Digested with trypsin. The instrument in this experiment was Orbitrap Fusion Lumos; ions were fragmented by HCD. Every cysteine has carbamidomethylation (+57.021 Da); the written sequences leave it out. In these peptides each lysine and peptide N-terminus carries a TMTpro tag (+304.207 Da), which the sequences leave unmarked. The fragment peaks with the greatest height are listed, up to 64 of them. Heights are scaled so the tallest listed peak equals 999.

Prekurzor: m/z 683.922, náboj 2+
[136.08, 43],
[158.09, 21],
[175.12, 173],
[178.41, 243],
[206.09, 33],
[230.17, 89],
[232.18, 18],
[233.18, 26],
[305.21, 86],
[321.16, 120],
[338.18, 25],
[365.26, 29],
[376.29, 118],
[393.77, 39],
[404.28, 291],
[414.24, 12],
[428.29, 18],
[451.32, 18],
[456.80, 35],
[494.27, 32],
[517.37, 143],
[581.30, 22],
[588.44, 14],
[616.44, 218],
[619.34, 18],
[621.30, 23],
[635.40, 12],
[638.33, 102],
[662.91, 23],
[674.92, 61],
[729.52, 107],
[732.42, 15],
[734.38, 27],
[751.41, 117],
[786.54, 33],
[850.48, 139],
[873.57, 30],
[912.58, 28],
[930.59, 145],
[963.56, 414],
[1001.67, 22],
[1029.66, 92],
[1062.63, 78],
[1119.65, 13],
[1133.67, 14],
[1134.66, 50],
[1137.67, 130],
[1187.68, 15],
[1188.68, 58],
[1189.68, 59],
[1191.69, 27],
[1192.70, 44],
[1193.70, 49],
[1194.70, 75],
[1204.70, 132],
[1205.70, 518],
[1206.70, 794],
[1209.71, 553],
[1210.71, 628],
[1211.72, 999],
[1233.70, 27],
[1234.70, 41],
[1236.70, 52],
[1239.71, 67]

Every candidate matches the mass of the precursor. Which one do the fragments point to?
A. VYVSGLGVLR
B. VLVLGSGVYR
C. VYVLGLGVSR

Option B, VLVLGSGVYR. Number of matched b and y ions: 3 for A, 16 for B and 3 for C.

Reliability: high
Fragment assignments:
m/z 136.08: immonium Y
m/z 158.09: y(1)-17
m/z 175.12: y(1)
m/z 305.21: cleaved tag
m/z 321.16: y(2)-17
m/z 338.18: y(2)
m/z 376.29: a(1)
m/z 404.28: b(1)
m/z 494.27: y(4)
m/z 517.37: b(2)
m/z 581.30: y(5)
m/z 588.44: a(3)
m/z 616.44: b(3)
m/z 621.30: y(6)-17
m/z 638.33: y(6)
m/z 674.92: parent-18^2
m/z 729.52: b(4)
m/z 734.38: y(7)-17
m/z 751.41: y(7)
m/z 786.54: b(5)
m/z 850.48: y(8)
m/z 873.57: b(6)
m/z 912.58: b(7)-18
m/z 930.59: b(7)
m/z 963.56: y(9)
m/z 1001.67: a(8)
m/z 1029.66: b(8)